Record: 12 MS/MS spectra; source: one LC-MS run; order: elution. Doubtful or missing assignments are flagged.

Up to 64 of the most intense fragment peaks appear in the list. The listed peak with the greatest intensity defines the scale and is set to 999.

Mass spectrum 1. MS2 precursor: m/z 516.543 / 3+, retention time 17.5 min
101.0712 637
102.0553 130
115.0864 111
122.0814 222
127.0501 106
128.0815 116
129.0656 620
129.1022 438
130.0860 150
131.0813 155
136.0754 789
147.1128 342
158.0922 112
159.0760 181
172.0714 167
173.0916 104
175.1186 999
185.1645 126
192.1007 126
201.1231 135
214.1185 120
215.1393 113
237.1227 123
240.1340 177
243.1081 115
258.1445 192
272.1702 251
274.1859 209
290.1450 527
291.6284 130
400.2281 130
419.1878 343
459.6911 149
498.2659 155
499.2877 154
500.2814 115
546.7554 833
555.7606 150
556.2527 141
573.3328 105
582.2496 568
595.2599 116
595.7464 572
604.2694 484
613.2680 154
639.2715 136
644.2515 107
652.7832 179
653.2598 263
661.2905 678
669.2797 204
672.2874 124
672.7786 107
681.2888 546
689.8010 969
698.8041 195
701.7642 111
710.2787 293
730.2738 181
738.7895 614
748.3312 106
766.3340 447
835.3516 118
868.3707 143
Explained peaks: {"101.0712": "a2", "102.0553": "imm(E)", "129.0656": "b2", "136.0754": "imm(Y)", "158.0922": "y1-17", "172.0714": "internal-GN", "175.1186": "y1", "243.1081": "b3", "290.1450": "y2", "291.6284": "y4^2", "419.1878": "y3", "546.7554": "y9-98^2", "582.2496": "y4", "595.7464": "y9^2", "604.2694": "y10-98^2", "644.2515": "y10-18^2", "653.2598": "y10^2", "661.2905": "y11-98^2", "669.2797": "y5", "689.8010": "y12-98^2", "701.7642": "y11-17^2", "710.2787": "y11^2", "730.2738": "y12-17^2", "738.7895": "y12^2", "748.3312": "y6-18", "766.3340": "y6", "835.3516": "y7-98"}
Best match: AGNDTRS[Phospho]PSYEDR
Probability: 95%
Other candidates: n/a
Formula: C58H91N20O28P
Measured neutral mass: 1546.607 Da

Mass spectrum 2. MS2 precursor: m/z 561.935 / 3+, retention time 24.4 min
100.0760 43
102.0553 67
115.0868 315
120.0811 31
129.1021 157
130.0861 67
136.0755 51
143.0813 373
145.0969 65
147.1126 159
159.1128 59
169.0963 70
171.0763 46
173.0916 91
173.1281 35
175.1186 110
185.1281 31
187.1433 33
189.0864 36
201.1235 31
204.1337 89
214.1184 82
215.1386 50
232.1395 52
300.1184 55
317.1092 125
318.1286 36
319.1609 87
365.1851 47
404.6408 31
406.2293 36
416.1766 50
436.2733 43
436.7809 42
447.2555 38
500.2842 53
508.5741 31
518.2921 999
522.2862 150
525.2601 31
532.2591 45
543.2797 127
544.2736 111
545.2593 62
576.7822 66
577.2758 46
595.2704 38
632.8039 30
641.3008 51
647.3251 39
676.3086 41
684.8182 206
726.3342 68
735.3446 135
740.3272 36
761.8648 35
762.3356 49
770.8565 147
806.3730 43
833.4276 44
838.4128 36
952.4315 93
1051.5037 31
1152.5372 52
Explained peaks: {"102.0553": "imm(E)", "115.0868": "a2", "129.1021": "y1-18", "130.0861": "y1-17", "143.0813": "b2", "147.1126": "y1", "214.1184": "b3", "300.1184": "internal-TSE-18", "318.1286": "internal-TSE", "365.1851": "y3", "576.7822": "y10^2", "577.2758": "y5-18", "595.2704": "y5", "641.3008": "y11^2", "676.3086": "y12-17^2", "684.8182": "y12^2", "726.3342": "y13-18^2", "735.3446": "y13^2", "761.8648": "y14-18^2", "762.3356": "y14-17^2", "770.8565": "y14^2", "806.3730": "y15^2", "838.4128": "y7", "952.4315": "y8", "1051.5037": "y9", "1152.5372": "y10"}
Best match: AAATSETVNDKTESMK as its M+1 isotope
Probability: 99%
Other candidates: n/a
Formula: C67H115N19O29S
Measured neutral mass: 1682.783 Da (M+1 peak)

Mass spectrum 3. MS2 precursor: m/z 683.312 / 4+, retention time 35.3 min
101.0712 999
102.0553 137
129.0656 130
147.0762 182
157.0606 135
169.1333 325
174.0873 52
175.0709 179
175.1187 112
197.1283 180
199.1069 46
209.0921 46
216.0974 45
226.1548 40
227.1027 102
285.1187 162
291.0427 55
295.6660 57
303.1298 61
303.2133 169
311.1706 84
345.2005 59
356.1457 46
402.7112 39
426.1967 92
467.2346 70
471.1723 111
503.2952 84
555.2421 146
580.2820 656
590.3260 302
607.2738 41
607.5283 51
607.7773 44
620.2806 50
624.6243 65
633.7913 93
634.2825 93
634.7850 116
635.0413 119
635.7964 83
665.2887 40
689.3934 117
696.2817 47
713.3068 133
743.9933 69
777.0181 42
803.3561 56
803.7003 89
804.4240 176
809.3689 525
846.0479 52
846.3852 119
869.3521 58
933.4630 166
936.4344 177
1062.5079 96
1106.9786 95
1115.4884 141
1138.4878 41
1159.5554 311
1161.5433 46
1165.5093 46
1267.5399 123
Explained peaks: {"101.0712": "imm(Q)", "102.0553": "imm(E)", "147.0762": "a2", "157.0606": "b2-18", "169.1333": "internal-PV-28", "175.0709": "b2", "175.1187": "y1", "197.1283": "internal-PV", "199.1069": "internal-EP-28", "209.0921": "internal-EP-18", "216.0974": "internal-SQ", "226.1548": "internal-PK", "227.1027": "internal-EP", "285.1187": "b3-18", "295.6660": "y5^2", "303.1298": "b3", "303.2133": "y2", "311.1706": "internal-PVN", "345.2005": "y6^2", "356.1457": "internal-EPE", "402.7112": "y7^2", "426.1967": "internal-PVND", "467.2346": "y8^2", "471.1723": "internal-PEED", "503.2952": "y4", "555.2421": "internal-PVNDE", "580.2820": "y10^2", "590.3260": "y5", "607.2738": "y21^4", "607.5283": "y21^4 13C", "607.7773": "y21^4 13C2", "624.6243": "y16^3", "635.7964": "y11-18^2", "689.3934": "y6", "713.3068": "internal-PKDENE", "743.9933": "y19^3", "777.0181": "y20^3", "804.4240": "y7", "809.3689": "y21^3", "933.4630": "y8", "936.4344": "y16^2", "1062.5079": "y9", "1106.9786": "y19-17^2", "1115.4884": "y19^2", "1159.5554": "y10"}
Best match: SSQPVNDEPKDENEPEEDVSAEKR as its M+2 isotope
Probability: 99%
Other candidates: n/a
Formula: C110H174N32O49
Measured neutral mass: 2729.219 Da (M+2 peak)

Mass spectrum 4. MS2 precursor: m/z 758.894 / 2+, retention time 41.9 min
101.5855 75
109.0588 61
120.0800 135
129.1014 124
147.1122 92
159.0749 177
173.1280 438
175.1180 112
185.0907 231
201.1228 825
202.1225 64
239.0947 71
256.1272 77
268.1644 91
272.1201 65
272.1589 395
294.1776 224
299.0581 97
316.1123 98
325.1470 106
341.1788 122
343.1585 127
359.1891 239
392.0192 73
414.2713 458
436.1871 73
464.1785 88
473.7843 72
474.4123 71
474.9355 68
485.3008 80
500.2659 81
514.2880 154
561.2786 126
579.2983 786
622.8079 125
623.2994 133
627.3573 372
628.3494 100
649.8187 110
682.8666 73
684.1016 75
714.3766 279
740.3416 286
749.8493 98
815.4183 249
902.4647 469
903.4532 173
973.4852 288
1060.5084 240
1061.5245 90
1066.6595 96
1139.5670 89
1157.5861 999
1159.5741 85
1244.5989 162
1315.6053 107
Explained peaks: {"159.0749": "internal-AS", "173.1280": "a2", "175.1180": "y1", "185.0907": "internal-SP", "201.1228": "b2", "256.1272": "internal-ASP", "268.1644": "internal-PVA", "272.1201": "internal-SPS", "272.1589": "b3", "341.1788": "b4-18", "343.1585": "internal-ASPS", "359.1891": "b4", "579.2983": "y12^2", "622.8079": "y13^2", "627.3573": "y6", "649.8187": "y14-17^2", "714.3766": "y7", "815.4183": "y8", "902.4647": "y9", "973.4852": "y10", "1139.5670": "y12-18", "1157.5861": "y12", "1244.5989": "y13"}
Best match: SLASPSASTSPVAANR as its M+1 isotope
Probability: 90%
Other candidates: n/a
Formula: C62H106N20O24
Measured neutral mass: 1515.773 Da (M+1 peak)

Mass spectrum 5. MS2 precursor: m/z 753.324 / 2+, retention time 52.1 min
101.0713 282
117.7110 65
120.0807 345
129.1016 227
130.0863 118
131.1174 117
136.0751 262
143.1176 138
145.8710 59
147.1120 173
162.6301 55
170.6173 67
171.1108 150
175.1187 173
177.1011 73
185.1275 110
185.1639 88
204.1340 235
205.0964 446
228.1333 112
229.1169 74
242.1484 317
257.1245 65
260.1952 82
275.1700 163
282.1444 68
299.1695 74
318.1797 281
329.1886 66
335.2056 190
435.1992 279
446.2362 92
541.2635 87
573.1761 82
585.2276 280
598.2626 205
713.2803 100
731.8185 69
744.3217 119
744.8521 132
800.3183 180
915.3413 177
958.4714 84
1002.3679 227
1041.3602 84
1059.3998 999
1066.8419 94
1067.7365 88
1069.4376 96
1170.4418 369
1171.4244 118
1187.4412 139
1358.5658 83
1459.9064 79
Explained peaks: {"101.0713": "imm(Q)", "120.0807": "imm(F)", "129.1016": "y1-18", "130.0863": "y1-17", "136.0751": "imm(Y)", "143.1176": "internal-GL-28", "147.1120": "y1", "171.1108": "internal-GL", "177.1011": "a2", "204.1340": "y2", "205.0964": "b2", "242.1484": "internal-LQ", "275.1700": "y3", "299.1695": "internal-GLQ", "318.1797": "b3", "435.1992": "y4", "446.2362": "b4", "585.2276": "y11-18^2", "598.2626": "y5", "713.2803": "y6", "800.3183": "y7", "915.3413": "y8", "1002.3679": "y9", "1059.3998": "y10", "1170.4418": "y11-17"}
Best match: FGLQGSDSDYC[Carbamidomethyl]AGK as its M+1 isotope
Probability: 99%
Other candidates: n/a
Formula: C63H93N17O24S
Measured neutral mass: 1504.633 Da (M+1 peak)

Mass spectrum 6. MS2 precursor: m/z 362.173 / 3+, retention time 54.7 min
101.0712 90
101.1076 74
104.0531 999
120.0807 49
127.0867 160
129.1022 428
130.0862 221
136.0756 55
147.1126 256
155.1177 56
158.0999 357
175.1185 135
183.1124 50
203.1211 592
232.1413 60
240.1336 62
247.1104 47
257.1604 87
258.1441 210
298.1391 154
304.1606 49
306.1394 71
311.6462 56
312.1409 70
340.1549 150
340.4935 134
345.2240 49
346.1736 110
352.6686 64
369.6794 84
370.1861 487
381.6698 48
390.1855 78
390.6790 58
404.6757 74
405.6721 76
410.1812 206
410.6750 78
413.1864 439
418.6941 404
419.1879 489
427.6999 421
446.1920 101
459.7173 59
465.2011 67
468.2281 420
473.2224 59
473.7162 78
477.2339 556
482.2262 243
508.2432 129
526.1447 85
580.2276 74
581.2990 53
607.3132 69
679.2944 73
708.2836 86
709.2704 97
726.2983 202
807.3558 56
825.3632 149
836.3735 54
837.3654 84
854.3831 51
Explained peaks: {"101.0712": "imm(Q)", "101.1076": "imm(K)", "104.0531": "imm(M)", "129.1022": "y1-18", "130.0862": "y1-17", "147.1126": "y1", "203.1211": "a2", "257.1604": "y2-18", "258.1441": "y2-17", "311.6462": "y5-18^2", "312.1409": "y5-17^2", "370.1861": "y6^2", "418.6941": "y7-18^2", "419.1879": "y7-17^2", "427.6999": "y7^2", "465.2011": "internal-VLVD[Cation:Ca]", "468.2281": "y8-18^2", "477.2339": "y8^2", "836.3735": "y7-18", "837.3654": "y7-17"}
Best match: MVDVLVDQK with a calcium ion in place of two protons (+37.947 Da) (unlocalised)
Probability: 90%
Other candidates: n/a
Measured neutral mass: 1083.497 Da

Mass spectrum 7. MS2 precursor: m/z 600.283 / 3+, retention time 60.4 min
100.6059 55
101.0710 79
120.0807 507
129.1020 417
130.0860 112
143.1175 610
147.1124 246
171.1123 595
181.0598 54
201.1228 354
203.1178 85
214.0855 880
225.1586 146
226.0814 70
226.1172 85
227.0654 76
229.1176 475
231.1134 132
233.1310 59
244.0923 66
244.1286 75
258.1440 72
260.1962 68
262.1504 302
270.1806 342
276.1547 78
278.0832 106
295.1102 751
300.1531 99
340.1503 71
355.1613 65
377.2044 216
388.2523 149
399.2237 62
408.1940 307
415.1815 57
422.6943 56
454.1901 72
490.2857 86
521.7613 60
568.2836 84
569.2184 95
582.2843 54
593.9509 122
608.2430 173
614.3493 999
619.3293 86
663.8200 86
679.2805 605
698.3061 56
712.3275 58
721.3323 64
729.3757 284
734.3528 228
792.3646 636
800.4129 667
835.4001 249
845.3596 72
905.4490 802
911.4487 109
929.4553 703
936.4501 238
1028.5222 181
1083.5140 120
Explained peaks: {"101.0710": "a1", "120.0807": "imm(F)", "129.1020": "y1-18", "130.0860": "y1-17", "147.1124": "y1", "226.0814": "b2-18", "227.0654": "b2-17", "244.0923": "b2", "258.1440": "y2-18", "276.1547": "y2", "340.1503": "b3-17", "377.2044": "y3", "422.6943": "b7-18^2", "454.1901": "b4-18", "490.2857": "y4", "569.2184": "b5-18", "593.9509": "precursor-18^3", "619.3293": "y5", "663.8200": "y11^2", "698.3061": "b6-17", "712.3275": "y12-18^2", "721.3323": "y12^2", "734.3528": "y6", "835.4001": "y7", "845.3596": "b7-17", "936.4501": "y8", "1083.5140": "y9"}
Best match: QDLDDKFTTDEITEK as its M+1 isotope
Probability: 99%
Other candidates: n/a
Formula: C76H120N18O32
Measured neutral mass: 1797.827 Da (M+1 peak)

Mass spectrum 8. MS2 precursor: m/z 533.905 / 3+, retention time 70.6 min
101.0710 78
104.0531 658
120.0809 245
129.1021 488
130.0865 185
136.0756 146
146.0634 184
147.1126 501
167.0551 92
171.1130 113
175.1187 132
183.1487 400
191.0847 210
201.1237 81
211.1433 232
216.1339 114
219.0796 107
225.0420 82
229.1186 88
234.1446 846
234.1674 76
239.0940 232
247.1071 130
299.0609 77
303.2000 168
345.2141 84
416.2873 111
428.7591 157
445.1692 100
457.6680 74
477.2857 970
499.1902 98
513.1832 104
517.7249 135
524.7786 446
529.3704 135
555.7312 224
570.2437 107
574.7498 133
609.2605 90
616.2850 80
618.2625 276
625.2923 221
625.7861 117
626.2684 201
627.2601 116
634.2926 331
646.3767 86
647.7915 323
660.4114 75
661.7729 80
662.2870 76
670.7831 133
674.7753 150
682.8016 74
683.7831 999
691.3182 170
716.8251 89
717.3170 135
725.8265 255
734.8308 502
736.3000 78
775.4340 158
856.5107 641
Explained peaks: {"101.0710": "imm(Q)", "104.0531": "imm(M)", "129.1021": "y1-18", "130.0865": "y1-17", "147.1126": "y1", "191.0847": "a2", "216.1339": "y2-18", "219.0796": "b2", "234.1446": "y2", "625.2923": "y11-18^2", "625.7861": "y11-17^2", "634.2926": "y11^2", "682.8016": "y12-17^2", "691.3182": "y12^2", "725.8265": "y13-18^2", "734.8308": "y13^2"}
Best match: MSNPSEVNQLLDSK and a calcium ion in place of two protons (+37.947 Da), position not fixed by the fragments
Probability: 40%
Other candidates: n/a
Measured neutral mass: 1598.693 Da

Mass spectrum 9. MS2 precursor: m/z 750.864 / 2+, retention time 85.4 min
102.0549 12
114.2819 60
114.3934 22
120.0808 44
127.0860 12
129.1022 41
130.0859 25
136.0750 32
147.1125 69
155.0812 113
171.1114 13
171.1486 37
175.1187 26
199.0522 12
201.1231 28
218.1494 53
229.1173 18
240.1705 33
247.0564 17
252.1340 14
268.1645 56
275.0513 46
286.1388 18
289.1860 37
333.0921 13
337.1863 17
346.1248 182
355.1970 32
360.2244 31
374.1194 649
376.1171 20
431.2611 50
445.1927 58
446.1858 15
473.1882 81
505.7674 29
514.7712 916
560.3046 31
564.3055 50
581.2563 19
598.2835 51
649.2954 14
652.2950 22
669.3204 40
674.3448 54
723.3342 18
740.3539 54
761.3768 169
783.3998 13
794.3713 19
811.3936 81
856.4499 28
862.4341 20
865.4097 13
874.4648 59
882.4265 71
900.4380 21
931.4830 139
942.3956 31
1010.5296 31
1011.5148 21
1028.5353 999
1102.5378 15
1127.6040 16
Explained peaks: {"102.0549": "imm(E)", "127.0860": "internal-PG-28", "129.1022": "y1-18", "130.0859": "y1-17", "147.1125": "y1", "155.0812": "internal-PG", "171.1114": "internal-GL", "201.1231": "y2-17", "218.1494": "y2", "247.0564": "a2", "268.1645": "internal-PGL", "275.0513": "b2", "289.1860": "y3", "346.1248": "a3", "355.1970": "internal-PGLS", "360.2244": "y4", "374.1194": "b3", "431.2611": "y5", "445.1927": "a4", "473.1882": "b4", "505.7674": "y11-18^2", "514.7712": "y11^2", "560.3046": "y6", "564.3055": "y12^2", "598.2835": "internal-PGLSNE", "674.3448": "y7", "761.3768": "y8", "856.4499": "y9-18", "874.4648": "y9", "931.4830": "y10", "1010.5296": "y11-18", "1011.5148": "y11-17", "1028.5353": "y11", "1127.6040": "y12"}
Best match: C[Pyro-carbamidomethyl]MVVPGLSNEAAAAK
Probability: 75%
Other candidates: n/a
Measured neutral mass: 1499.713 Da

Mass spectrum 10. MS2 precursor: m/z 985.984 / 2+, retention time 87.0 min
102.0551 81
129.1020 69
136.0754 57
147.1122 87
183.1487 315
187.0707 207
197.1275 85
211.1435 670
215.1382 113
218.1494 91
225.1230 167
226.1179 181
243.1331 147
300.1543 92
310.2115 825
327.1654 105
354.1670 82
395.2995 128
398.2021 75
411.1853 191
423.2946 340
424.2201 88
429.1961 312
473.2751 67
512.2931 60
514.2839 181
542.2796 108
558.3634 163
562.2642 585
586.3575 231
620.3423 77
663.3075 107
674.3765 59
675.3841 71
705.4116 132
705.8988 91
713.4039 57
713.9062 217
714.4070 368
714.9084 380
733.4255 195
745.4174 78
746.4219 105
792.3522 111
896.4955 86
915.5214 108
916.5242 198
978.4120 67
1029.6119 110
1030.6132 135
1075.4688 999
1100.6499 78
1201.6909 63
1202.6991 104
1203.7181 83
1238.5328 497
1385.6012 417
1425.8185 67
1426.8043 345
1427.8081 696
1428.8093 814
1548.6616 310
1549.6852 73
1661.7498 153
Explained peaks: {"102.0551": "imm(E)", "129.1020": "y1-18", "136.0754": "imm(Y)", "147.1122": "y1", "183.1487": "a2", "187.0707": "internal-AD", "211.1435": "b2", "310.2115": "b3", "395.2995": "a4", "423.2946": "b4", "424.2201": "internal-LYF", "558.3634": "a5", "562.2642": "y5", "586.3575": "b5", "663.3075": "y6", "733.4255": "b6", "792.3522": "y7", "896.4955": "b7", "978.4120": "y9", "1075.4688": "y10", "1238.5328": "y11", "1385.6012": "y12", "1548.6616": "y13", "1661.7498": "y14"}
Best match: PLVLYFYPADETPGC[Carbamidomethyl]TK
Probability: 99%
Other candidates: n/a
Formula: C92H135N19O27S
Measured neutral mass: 1969.953 Da

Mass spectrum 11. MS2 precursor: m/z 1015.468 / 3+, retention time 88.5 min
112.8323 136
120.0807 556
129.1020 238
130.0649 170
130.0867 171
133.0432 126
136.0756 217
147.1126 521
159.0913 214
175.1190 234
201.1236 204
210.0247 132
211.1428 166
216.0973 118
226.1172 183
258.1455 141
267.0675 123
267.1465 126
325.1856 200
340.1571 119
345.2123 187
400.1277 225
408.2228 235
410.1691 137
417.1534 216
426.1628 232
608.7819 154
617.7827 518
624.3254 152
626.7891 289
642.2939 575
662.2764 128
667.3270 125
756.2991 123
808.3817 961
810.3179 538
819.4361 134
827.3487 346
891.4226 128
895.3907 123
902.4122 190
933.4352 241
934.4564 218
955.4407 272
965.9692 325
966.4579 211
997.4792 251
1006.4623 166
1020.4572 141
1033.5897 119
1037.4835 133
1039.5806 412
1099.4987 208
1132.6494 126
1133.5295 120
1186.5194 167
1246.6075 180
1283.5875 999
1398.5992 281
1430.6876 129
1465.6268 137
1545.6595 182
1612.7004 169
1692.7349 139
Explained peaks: {"120.0807": "imm(F)", "129.1020": "y1-18", "130.0867": "y1-17", "133.0432": "imm(C(cam))", "136.0756": "imm(Y)", "147.1126": "y1", "201.1236": "internal-TV", "211.1428": "internal-PL", "216.0973": "internal-NT", "226.1172": "internal-PQ", "325.1856": "internal-PLN", "340.1571": "internal-PQN", "400.1277": "b3-17", "410.1691": "internal-FFD", "417.1534": "b3", "642.2939": "y12^2", "662.2764": "internal-PGQTYD", "756.2991": "b6", "808.3817": "y7", "810.3179": "b7-17", "827.3487": "b7", "955.4407": "y8", "1020.4572": "b9-17", "1037.4835": "b9", "1099.4987": "y10", "1133.5295": "b10-18", "1186.5194": "y11", "1283.5875": "y12", "1398.5992": "y13", "1545.6595": "y14", "1692.7349": "y15"}
Best match: QQC[Carbamidomethyl]PQNAPLNTVFFDPSGSFPGQTYDK as its M+1 isotope
Probability: 98%
Other candidates: n/a
Formula: C135H195N35O44S
Measured neutral mass: 3043.382 Da (M+1 peak)

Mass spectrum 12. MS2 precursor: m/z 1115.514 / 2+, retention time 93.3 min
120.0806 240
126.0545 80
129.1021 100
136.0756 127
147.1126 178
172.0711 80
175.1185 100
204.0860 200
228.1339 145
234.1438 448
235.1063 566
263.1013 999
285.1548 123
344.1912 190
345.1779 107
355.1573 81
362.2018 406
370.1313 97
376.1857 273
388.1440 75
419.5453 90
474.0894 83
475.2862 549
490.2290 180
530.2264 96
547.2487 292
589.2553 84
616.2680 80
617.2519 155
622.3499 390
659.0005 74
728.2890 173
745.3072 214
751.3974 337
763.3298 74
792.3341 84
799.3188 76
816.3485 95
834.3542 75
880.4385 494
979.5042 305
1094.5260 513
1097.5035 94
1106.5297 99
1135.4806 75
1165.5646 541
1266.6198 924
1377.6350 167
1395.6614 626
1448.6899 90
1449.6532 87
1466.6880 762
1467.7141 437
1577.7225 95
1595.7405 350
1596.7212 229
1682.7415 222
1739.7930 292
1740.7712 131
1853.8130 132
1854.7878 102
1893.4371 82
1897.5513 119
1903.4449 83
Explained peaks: {"120.0806": "imm(F)", "129.1021": "y1-18", "147.1126": "y1", "172.0711": "internal-NG", "228.1339": "internal-LN", "234.1438": "y2", "235.1063": "a2", "263.1013": "b2", "285.1548": "internal-LNG", "344.1912": "y3-18", "345.1779": "y3-17", "362.2018": "y3", "376.1857": "b3", "388.1440": "internal-NGSE", "475.2862": "y4", "490.2290": "b4", "530.2264": "b5-17", "547.2487": "b5", "616.2680": "b6-18", "617.2519": "b6-17", "622.3499": "y5", "745.3072": "b7-18", "751.3974": "y6", "763.3298": "b7", "816.3485": "b8-18", "834.3542": "b8", "880.4385": "y7", "979.5042": "y8", "1094.5260": "y9", "1135.4806": "b11", "1165.5646": "y10", "1266.6198": "y11", "1377.6350": "y12-18", "1395.6614": "y12", "1448.6899": "y13-18", "1449.6532": "y13-17", "1466.6880": "y13", "1577.7225": "y14-18", "1595.7405": "y14", "1739.7930": "y16", "1853.8130": "y17"}
Best match: DFLNGSEAETADVEEFLQSK as its M+1 isotope
Probability: 99%
Other candidates: n/a
Formula: C96H145N23O38
Measured neutral mass: 2229.013 Da (M+1 peak)

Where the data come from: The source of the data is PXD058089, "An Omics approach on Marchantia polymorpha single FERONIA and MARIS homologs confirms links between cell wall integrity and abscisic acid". organism=Marchantia polymorpha. Experimental condition: run type: fraction series; material: thallus with rhizoids; pooled conditions: Tak-1, Tak-2, Mpfer-1, Mpmri-1; extract: strong cation exchange fractionation; fraction: SCX fraction 5. Enzyme used for proteolysis: trypsin. These are HCD spectra acquired on Q Exactive Plus.